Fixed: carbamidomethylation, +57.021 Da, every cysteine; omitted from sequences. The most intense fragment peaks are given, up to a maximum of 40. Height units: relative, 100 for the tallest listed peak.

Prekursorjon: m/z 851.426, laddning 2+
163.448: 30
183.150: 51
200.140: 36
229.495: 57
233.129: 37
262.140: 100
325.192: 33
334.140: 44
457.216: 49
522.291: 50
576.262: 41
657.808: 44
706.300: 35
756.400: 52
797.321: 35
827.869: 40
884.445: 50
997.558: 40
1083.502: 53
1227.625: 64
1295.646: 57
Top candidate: [Gln->pyro-Glu]-QLSYTELQSFFIDK, probability 0.90
Mods: cyclisation to pyroglutamate on the N-terminus
Precursor neutral mass: 1700.837 Da
Order taken from the database: Q1-Y4, E6-L7, S9-F10, F11-I12, D13-K14
Peak identities:
  262.140 y2
  457.216 b4-H2O
  522.291 y4
  576.262 b5
  756.400 y6
  884.445 y7
  1227.625 y10

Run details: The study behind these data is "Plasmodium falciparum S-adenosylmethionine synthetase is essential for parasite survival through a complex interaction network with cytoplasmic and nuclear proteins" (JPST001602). The sample: organism: Plasmodium falciparum; strain: NF54; extract: streptavidin pull-down of biotinylated proteins; method: nanoLC-MS/MS Orbitrap Exploris 480 DDA positive mode. Protease used: trypsin. Note that fragmentation was by HCD.